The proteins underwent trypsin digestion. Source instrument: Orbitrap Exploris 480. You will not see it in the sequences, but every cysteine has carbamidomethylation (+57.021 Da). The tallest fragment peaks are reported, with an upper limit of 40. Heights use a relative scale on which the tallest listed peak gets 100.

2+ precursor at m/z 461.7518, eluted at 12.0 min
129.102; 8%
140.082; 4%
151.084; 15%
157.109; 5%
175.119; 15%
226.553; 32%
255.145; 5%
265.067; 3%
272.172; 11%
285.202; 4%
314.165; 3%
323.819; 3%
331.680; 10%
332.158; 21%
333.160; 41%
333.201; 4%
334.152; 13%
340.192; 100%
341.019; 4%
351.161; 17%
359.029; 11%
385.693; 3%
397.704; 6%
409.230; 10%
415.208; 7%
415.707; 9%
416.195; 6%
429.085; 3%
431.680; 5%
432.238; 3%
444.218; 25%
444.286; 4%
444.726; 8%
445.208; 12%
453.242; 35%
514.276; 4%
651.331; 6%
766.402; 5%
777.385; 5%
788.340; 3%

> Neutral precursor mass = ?
Take the m/z, subtract 1.00728, multiply what remains by 2, and you get 921.489 Da.

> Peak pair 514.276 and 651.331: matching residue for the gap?
The gap amounts to 137.055; the matching residue is histidine (H) at residue mass 137.059.

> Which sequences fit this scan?
KDNRHPR
Estimated confidence: confident
Not ruled out: none found

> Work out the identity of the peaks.
y1 +R (175.119) | y2 +P (272.172) | y3 +H (409.230) | y5^2+ +NR (340.192) | y6^2+ +D (397.704) | b4 (514.276) | b5 +H (651.331) | y1-H2O (157.109) | y2-NH3 (255.145) | y5-NH3^2+ (331.680) | p-NH3^2+ (453.242)

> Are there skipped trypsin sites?
2, located after K1 and R4.

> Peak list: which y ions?
y1, y2, y3, y5 and y6.